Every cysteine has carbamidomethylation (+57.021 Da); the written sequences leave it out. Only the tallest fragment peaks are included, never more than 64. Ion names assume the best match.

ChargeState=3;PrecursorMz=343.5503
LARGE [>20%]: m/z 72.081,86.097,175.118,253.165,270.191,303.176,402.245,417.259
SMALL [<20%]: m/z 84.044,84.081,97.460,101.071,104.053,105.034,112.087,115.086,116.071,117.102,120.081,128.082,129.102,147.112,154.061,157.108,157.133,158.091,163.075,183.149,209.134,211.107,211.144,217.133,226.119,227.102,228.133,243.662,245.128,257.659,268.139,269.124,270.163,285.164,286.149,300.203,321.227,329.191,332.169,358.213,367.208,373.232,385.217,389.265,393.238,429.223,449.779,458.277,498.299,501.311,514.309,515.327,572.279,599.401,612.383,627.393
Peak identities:
72.081 → V immonium
84.044 → Q-NH3 immonium
86.097 → L/I immonium
101.071 → Q immonium
112.087 → R-NH3 immonium
120.081 → F immonium
157.108 → y(1)-H2O+
158.091 → y(1)-NH3+
175.118 → y(1)+
183.149 → int. PL-CO
209.134 → b(3)++
211.144 → int. PL
217.133 → int. FP-CO
228.133 → int. VQ
245.128 → int. FP
253.165 → b(2)-NH3+
257.659 → b(4)++
270.191 → b(2)+
285.164 → y(2)-H2O+
286.149 → y(2)-NH3+
303.176 → y(2)+
358.213 → int. FPL
385.217 → y(3)-NH3+
389.265 → a(3)+
402.245 → y(3)+
417.259 → b(3)+
458.277 → y(7)++
498.299 → y(4)-NH3+
514.309 → b(4)+
515.327 → y(4)+
599.401 → a(5)+
612.383 → y(5)+
627.393 → b(5)+
Call: IRFPLVQR (prob. 99%)
Chemical formula: C48H81N15O10 | Precursor mass error: -0.0 ppm | Share of listed intensity explained: 86% | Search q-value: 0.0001 | Source protein: 60S ribosomal protein L18a (AaeL_AAEL006785, A0A1S4FEM4) | Protein's organism: Aedes aegypti | Measured neutral mass: 1027.629 Da | Order taken from the database: none

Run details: Species in the dataset: Aedes aegypti and Dengue virus. Protein cleavage by trypsin.